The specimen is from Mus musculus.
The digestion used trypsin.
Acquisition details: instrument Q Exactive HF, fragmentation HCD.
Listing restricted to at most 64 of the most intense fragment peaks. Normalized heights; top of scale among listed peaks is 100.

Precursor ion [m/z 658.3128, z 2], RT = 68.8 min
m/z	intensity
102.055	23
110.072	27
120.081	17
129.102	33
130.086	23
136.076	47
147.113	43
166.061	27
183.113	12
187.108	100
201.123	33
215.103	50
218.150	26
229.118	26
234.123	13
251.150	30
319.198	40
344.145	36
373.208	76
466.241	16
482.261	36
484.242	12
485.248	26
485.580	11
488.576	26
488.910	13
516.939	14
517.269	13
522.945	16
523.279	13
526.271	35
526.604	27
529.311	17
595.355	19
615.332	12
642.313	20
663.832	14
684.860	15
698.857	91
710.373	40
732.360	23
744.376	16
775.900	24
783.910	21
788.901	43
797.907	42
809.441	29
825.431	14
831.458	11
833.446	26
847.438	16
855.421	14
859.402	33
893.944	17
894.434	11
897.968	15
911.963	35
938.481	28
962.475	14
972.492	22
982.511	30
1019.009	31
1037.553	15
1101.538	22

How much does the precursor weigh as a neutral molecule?
A neutral mass of 1314.611 Da follows from (m/z − 1.00728) × 2.

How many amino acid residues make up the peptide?
The peptide has 11 residues.

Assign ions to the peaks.
102.055 is imm. E, 129.102 is y1-H2O, 130.086 is y1-NH3, 147.113 is y1, 187.108 is a2, 215.103 is b2, 344.145 is b3, 373.208 is y3, 484.242 is y4-H2O, 615.332 is y5, 744.376 is y6, 859.402 is y7, 972.492 is y8, 1101.538 is y9

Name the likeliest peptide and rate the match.
DVELN[Deamidated]ELEPEK - high

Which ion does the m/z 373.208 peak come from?
The signal at m/z 373.208 corresponds to y3, namely the last 3 residues (PEK), charge 1+.

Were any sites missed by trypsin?
Count: 0.